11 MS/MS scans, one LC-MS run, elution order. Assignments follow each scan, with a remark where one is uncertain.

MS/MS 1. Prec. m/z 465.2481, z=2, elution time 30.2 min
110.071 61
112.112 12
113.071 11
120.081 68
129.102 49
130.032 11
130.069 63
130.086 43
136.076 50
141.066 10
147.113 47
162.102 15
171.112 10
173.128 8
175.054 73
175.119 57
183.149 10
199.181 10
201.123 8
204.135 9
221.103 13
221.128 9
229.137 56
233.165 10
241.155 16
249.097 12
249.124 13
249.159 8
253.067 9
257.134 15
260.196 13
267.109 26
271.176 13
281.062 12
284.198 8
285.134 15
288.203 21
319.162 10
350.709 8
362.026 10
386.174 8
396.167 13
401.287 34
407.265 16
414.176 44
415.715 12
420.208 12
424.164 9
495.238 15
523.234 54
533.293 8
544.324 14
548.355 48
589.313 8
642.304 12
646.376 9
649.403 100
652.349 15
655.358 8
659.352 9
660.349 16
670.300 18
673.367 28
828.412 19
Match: [+26.0157]-VMEHFIK
Match confidence: 0.75
Labelled peaks: 120.081 [Imm-F], 110.071 [Imm-H], 229.137 [a2], 523.234 [b4], 129.102 [y1-H2O], 147.113 [y1], 414.176 [EHF internal], 130.086 [y1-NH3], 673.367 [y5], 670.300 [b5], 407.265 [y3], 257.134 [b2], 495.238 [a4], 544.324 [y4], 396.167 [EHF-H2O internal], 260.196 [y2], 642.304 [a5], 655.358 [y5-H2O], 386.174 [b3]

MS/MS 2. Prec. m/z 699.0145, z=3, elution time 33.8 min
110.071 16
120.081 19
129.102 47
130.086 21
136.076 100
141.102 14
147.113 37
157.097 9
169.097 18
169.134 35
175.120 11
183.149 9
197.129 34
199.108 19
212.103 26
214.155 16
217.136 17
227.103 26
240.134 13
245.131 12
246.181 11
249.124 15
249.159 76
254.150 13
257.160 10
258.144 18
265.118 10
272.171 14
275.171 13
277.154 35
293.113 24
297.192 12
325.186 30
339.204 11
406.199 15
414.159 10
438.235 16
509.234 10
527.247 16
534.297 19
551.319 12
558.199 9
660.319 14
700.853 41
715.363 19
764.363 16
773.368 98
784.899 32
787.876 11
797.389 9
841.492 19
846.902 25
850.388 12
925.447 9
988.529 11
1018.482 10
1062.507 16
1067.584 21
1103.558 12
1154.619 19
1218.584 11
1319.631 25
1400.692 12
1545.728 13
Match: [+26.0157]-LGQSDPAPLQHQMDIYQK
Match confidence: 0.90
Labelled peaks: 136.076 [Imm-Y], 129.102 [y1-H2O], 700.853 [y11++], 147.113 [y1], 169.134 [a2], 197.129 [b2], 784.899 [y13++], 325.186 [b3], 130.086 [y1-NH3], 534.297 [y4-NH3], 258.144 [y2-NH3], 1062.507 [y8], 438.235 [y3], 527.247 [b5], 110.071 [Imm-H], 275.171 [y2], 297.192 [a3], 1400.692 [y11], 551.319 [y4], 339.204 [PLQ internal], 257.160 [y2-H2O], 509.234 [b5-H2O], 797.389 [y6], 925.447 [y7]

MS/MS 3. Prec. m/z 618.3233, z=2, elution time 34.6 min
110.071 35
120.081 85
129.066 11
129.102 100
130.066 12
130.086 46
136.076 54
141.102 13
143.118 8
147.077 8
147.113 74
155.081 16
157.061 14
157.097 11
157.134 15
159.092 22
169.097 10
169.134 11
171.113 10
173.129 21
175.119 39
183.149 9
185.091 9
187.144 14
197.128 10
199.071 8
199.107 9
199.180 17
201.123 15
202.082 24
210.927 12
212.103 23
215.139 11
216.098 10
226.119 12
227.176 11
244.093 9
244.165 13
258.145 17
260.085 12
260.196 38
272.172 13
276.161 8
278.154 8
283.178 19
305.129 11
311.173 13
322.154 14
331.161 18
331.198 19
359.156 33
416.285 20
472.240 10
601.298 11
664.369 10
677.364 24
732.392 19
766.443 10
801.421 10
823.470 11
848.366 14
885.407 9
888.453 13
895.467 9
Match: [+26.0157]-AGGVFTPGAAFSK
Match confidence: 0.40
Labelled peaks: 129.102 [y1-H2O], 120.081 [Imm-F], 147.113 [y1], 130.086 [y1-NH3], 677.364 [y7], 212.103 [b3], 283.178 [a4], 155.081 [b2], 311.173 [b4], 226.119 [PGA internal]

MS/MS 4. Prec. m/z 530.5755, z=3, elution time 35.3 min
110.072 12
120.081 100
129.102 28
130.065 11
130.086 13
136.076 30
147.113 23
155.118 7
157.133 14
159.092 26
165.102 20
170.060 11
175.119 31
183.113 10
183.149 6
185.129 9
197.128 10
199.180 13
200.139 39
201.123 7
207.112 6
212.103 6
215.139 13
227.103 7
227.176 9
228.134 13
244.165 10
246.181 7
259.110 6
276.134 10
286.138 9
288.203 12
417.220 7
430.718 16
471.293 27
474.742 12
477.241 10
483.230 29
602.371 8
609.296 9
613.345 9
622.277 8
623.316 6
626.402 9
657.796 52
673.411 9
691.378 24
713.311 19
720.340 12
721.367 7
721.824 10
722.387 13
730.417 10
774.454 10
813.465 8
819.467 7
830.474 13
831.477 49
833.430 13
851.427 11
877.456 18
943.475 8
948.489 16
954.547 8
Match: FQAYDWGSPVQNR, carrying a sodium ion in place of a proton (+21.982 Da) at an undetermined site
Match confidence: 0.90
Labelled peaks: 120.081 [Imm-F], 657.796 [y11++], 175.119 [y1], 136.076 [Imm-Y], 159.092 [Imm-W], 713.311 [y12-NH3++], 721.824 [y12++], 276.134 [b2], 613.345 [y5], 943.475 [y8], 622.277 [y10++], 417.220 [y3], 259.110 [b2-NH3]

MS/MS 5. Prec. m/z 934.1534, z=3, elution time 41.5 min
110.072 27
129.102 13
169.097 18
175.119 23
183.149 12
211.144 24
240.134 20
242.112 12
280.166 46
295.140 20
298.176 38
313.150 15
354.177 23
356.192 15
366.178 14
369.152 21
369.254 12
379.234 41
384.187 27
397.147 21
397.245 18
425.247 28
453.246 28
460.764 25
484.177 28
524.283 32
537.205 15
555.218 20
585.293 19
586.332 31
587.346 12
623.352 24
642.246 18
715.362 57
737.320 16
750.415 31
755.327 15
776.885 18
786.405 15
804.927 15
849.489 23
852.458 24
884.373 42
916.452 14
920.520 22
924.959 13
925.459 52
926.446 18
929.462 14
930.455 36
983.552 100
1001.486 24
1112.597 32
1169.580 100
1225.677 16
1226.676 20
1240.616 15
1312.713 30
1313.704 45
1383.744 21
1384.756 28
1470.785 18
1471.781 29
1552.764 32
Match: [+26.0157]-LASVPAGGAVAVSAAPGSAAPAAGSAPAAAEEK
Match confidence: 0.40
Labelled peaks: 1169.580 [y13], 715.362 [y7], 280.166 [b3-H2O], 379.234 [b4-H2O], 298.176 [b3], 930.455 [y10], 1552.764 [y18], 750.415 [b9], 1471.781 [b18-H2O], 453.246 [PAGGAV internal], 1384.756 [b17-H2O], 384.187 [PGSAA internal], 211.144 [b2], 1001.486 [y11], 849.489 [b10], 354.177 [PAGGA internal], 920.520 [b11], 240.134 [AAP internal], 585.293 [y13++], 397.245 [b4], 776.885 [y18++], 786.405 [y8], 1240.616 [y14], 313.150 [APGS internal], 129.102 [y1-H2O], 242.112 [PGS internal], 183.149 [a2]

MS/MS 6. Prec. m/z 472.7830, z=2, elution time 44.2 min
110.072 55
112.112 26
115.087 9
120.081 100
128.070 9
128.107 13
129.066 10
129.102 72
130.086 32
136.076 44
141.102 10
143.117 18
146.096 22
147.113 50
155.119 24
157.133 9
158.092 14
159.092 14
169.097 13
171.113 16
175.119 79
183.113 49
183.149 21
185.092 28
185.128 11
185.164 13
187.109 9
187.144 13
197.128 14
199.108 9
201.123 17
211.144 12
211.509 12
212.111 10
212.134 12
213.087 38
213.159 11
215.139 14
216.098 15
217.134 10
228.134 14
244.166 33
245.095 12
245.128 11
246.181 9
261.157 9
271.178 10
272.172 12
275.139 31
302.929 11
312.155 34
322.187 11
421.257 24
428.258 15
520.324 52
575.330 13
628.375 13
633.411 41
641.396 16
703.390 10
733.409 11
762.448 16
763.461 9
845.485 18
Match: [+26.0157]-VGEIVVFR
Match confidence: 0.60
Labelled peaks: 120.081 [Imm-F], 175.119 [y1], 520.324 [y4], 183.113 [b2], 633.411 [y5], 312.155 [b3], 421.257 [y3], 155.119 [a2], 762.448 [y6], 158.092 [y1-NH3], 322.187 [y2]

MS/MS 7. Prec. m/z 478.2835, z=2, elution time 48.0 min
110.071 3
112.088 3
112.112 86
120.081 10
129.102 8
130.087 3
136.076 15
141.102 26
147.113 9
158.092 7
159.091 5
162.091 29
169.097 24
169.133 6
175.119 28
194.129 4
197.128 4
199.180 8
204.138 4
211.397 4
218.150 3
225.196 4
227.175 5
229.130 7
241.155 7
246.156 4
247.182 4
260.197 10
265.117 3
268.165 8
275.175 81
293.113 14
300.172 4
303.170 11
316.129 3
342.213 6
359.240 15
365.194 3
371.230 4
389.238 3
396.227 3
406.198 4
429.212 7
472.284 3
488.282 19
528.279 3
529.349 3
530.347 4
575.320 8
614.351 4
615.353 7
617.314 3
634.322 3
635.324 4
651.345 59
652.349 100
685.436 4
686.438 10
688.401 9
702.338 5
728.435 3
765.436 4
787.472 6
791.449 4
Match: [+26.0157]-AAVLWELK
Match confidence: 0.70
Labelled peaks: 141.102 [a2], 169.097 [b2], 260.197 [y2], 688.401 [y5], 147.113 [y1], 129.102 [y1-H2O], 268.165 [b3], 575.320 [y4], 787.472 [y6], 159.091 [Imm-W], 791.449 [b7-H2O], 371.230 [y3-H2O], 130.087 [y1-NH3], 389.238 [y3]

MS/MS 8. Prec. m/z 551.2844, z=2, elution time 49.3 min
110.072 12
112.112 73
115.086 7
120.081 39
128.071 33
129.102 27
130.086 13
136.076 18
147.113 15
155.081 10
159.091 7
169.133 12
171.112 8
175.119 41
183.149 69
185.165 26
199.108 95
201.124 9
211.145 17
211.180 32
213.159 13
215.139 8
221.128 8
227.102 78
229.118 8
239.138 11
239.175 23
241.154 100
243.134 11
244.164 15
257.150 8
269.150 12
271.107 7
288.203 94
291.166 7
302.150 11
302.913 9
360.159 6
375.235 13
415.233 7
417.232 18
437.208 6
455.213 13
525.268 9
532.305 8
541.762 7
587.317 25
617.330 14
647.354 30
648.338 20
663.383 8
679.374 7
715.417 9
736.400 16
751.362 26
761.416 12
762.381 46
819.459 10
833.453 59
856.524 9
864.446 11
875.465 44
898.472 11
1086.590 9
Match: [+26.0157]-AEIDMLDIR
Match confidence: 0.85
Labelled peaks: 199.108 [a2], 288.203 [y2], 227.102 [b2], 762.381 [y6], 875.465 [y7], 175.119 [y1], 647.354 [y5], 455.213 [b4], 360.159 [IDM internal]

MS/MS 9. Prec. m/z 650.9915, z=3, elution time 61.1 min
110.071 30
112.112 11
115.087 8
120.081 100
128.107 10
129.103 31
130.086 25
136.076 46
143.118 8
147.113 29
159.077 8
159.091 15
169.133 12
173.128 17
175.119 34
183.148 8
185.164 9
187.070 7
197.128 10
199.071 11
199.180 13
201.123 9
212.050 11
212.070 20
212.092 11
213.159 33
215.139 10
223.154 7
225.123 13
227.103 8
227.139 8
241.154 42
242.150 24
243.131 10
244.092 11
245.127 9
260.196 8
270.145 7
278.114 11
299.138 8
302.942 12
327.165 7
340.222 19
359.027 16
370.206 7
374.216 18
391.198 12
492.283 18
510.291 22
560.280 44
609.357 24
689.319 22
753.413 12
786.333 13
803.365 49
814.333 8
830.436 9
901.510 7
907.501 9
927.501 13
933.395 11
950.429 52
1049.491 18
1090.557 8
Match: [+26.0157]-TLVSTVGSMVFNEGEAQR
Match confidence: 0.75
Labelled peaks: 120.081 [Imm-F], 950.429 [y8], 803.365 [y7], 560.280 [y5], 241.154 [b2], 175.119 [y1], 213.159 [a2], 609.357 [b6-H2O], 689.319 [y6], 510.291 [b5-H2O], 340.222 [b3], 374.216 [y3], 1049.491 [y9], 173.128 [TV-CO internal], 786.333 [y7-NH3], 753.413 [b8-H2O], 244.092 [NE internal], 933.395 [y8-NH3], 201.123 [TV internal], 159.077 [EG-CO internal], 187.070 [EG internal]

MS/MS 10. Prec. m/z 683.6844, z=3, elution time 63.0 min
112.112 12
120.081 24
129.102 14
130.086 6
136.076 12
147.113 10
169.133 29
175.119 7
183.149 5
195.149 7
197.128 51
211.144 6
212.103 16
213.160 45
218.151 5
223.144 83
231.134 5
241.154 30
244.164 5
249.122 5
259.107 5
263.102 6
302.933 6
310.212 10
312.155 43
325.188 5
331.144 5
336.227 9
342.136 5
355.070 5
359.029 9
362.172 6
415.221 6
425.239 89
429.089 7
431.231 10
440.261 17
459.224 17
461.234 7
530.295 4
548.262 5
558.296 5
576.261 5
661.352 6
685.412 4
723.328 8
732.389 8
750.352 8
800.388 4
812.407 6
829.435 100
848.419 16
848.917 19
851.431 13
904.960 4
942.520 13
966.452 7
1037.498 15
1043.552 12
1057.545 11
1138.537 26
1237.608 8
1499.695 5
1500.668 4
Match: [+26.0157]-ITLPVDFVTADKFDENAK
Match confidence: 0.80
Labelled peaks: 425.239 [LPVD internal], 223.144 [b2-H2O], 213.160 [a2], 312.155 [PVD internal], 241.154 [b2], 1138.537 [y10], 120.081 [Imm-F], 848.917 [y15++ isotope], 459.224 [PVDF internal], 848.419 [y15++], 1037.498 [y9], 129.102 [y1-H2O], 851.431 [y7], 112.112 [a1], 310.212 [LPV internal], 147.113 [y1], 336.227 [b3-H2O], 1237.608 [y11], 723.328 [y6], 750.352 [y13++], 966.452 [y8], 461.234 [y4], 362.172 [y6++], 130.086 [y1-NH3], 576.261 [y5], 218.151 [y2], 558.296 [PVDFV internal], 1499.695 [y13], 904.960 [y16++]

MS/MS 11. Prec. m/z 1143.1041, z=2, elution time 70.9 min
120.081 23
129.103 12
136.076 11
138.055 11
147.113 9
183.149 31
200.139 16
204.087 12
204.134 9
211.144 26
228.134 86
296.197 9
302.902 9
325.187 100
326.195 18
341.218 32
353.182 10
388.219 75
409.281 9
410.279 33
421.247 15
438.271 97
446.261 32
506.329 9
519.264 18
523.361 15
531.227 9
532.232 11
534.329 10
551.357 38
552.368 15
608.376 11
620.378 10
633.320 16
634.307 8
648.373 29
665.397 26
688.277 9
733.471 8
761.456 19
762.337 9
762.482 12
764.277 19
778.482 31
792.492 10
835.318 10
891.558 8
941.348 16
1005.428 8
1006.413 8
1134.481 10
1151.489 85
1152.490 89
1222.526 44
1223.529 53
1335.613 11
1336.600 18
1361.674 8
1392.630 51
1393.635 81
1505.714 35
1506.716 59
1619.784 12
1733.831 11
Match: unassigned

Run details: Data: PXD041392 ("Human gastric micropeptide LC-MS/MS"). The sample was taken from Homo sapiens. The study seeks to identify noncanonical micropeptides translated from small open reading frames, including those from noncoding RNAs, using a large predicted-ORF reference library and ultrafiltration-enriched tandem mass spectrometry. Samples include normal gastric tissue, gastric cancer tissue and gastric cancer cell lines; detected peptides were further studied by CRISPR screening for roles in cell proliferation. Experimental condition: extract: 3-10 kDa ultrafiltration fraction. Proteolysis: trypsin. Data were collected with HCD fragmentation on Orbitrap Fusion Lumos.